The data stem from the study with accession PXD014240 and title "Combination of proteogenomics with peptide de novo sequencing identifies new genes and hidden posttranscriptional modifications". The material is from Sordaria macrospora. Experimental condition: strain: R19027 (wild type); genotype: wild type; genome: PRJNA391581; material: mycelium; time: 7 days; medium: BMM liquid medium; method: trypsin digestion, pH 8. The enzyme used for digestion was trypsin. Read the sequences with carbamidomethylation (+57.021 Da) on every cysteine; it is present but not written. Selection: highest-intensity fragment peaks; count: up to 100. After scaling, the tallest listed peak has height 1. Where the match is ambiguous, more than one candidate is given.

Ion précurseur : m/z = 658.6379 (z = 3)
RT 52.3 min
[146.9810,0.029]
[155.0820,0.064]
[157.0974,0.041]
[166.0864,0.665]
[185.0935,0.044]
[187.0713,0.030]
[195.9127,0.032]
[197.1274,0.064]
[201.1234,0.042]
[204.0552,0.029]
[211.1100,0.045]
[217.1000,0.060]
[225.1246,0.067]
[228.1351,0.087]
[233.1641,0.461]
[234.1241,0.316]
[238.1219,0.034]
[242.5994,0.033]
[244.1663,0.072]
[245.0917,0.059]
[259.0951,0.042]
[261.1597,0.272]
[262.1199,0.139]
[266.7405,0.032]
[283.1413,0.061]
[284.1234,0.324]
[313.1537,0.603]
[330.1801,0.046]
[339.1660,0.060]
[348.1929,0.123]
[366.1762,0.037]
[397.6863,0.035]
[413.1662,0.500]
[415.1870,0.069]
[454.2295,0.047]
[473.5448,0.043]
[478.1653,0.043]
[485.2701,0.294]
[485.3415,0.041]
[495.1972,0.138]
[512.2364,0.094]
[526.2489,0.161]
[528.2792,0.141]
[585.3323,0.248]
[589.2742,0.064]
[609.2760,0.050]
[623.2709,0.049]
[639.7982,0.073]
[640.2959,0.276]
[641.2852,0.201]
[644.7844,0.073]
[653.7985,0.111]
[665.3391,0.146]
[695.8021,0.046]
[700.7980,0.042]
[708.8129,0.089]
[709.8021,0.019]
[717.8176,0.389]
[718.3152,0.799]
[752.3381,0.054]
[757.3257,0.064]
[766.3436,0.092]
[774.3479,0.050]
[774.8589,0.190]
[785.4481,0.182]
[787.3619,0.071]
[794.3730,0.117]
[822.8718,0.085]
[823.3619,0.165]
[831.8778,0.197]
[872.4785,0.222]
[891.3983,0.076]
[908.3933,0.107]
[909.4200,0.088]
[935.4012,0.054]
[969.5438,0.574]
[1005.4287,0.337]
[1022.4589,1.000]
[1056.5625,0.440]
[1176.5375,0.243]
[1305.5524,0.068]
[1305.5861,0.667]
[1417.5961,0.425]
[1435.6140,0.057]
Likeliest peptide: NGKDIHENNPGEELNFF 99%
Mods: none; Chemical formula: C86H124N24O30; Share of listed intensity explained: 49%; Cleavages seen: 11 of 16; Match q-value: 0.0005; Source protein: Pyrroloquinoline quinone-dependent pyranose dehydrogenase beta-propeller domain-containing protein (SMACR_09305, A0A8S8ZWW0); Residues: 243-259; Species: Sordaria macrospora; Precursor neutral mass: 1972.892 Da; Specificity: one end was not made by the enzyme; Order not shown by the fragments: N1-D4, P10-G11
Labelled peaks: y1+ = 166.0864 | b3-NH3+ = 283.1413 | int. PGE = 284.1234 | y2+ = 313.1537 | int. DIH = 366.1762 | b7++ = 397.6863 | int. PGEE = 413.1662 | b4+ = 415.1870 | int. HENN = 495.1972 | int. PGEEL = 526.2489 | b5+ = 528.2792 | int. PGEELN = 640.2959 | b12-NH3++ = 644.7844 | b6+ = 665.3391 | b13-H2O++ = 708.8129 | b13++ = 717.8176 | b14++ = 774.3479 | b7+ = 794.3730 | b15-NH3++ = 822.8718 | b8-NH3+ = 891.3983 | y8-NH3+ = 935.4012 | b9-NH3+ = 1005.4287 | b9+ = 1022.4589 | b11+ = 1176.5375 | b12+ = 1305.5861 | b13-NH3+ = 1417.5961